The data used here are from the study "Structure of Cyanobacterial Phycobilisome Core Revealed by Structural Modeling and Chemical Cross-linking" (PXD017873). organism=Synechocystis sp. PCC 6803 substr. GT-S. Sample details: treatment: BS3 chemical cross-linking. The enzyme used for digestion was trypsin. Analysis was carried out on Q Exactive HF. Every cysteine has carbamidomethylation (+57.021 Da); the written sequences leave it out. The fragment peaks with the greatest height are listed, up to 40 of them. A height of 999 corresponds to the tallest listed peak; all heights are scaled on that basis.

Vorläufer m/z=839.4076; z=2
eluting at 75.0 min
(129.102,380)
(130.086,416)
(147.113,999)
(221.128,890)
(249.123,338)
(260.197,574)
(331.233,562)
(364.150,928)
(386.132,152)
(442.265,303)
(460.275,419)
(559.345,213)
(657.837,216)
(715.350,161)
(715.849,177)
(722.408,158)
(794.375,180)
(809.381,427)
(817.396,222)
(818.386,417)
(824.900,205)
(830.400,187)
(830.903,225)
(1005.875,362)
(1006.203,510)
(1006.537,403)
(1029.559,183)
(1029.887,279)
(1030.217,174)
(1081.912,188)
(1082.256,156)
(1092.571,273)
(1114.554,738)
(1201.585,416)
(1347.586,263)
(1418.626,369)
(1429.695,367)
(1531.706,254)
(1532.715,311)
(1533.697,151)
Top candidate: no confident match